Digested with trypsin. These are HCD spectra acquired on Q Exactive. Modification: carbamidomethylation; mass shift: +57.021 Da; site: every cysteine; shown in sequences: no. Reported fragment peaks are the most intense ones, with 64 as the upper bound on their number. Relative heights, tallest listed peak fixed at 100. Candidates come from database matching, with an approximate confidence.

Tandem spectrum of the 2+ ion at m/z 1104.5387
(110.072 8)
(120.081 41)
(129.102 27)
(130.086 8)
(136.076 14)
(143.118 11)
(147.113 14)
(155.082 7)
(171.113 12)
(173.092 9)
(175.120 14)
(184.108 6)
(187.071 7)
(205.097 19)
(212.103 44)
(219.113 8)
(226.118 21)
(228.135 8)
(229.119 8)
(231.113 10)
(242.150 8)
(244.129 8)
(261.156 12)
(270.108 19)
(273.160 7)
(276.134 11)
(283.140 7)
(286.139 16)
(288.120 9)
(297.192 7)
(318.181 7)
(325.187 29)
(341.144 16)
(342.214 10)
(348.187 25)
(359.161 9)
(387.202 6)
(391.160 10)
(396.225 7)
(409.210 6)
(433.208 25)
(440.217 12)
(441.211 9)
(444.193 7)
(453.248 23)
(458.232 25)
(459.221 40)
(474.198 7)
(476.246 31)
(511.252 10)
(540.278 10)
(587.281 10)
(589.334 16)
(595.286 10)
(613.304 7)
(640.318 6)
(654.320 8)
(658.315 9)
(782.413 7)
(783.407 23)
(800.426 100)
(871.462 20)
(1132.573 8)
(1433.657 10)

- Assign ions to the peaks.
  y1 (147.113), y2 (261.156), y3 (348.187), y4 (476.246), y5 (589.334), y7 (800.426), y8 (871.462), y11 (1132.573), y14 (1433.657), b2 (205.097), b3 (318.181), b4 (433.208), y1-18 (129.102), y1-17 (130.086), y2-17 (244.129), y4-18 (458.232), y4-17 (459.221), y7-18 (782.413), b6-18 (587.281), b7-18 (658.315), int GL-28 (143.118), int AT-18 (155.082), int GL (171.113), int AT (173.092), int PN-28 (184.108), int DA (187.071), int PN (212.103), int FA (219.113), int NI (228.135), int LD (229.119), int IQ (242.150), int DAT-18 (270.108), int GFA (276.134), int APN (283.140), int GLD (286.139), int DAT (288.120), int PNI (325.187), int EGGF (391.160), int APNI (396.225), int PNIQ (453.248), int PNIQS (540.278), int PNIQSN (654.320), F immonium (120.081)

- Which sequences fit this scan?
  1. FGLDATAVGDEGGFAPNIQSNK	90%

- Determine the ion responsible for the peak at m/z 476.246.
  That peak, m/z 476.246, is y4: the last 4 residues (QSNK), charge 1+.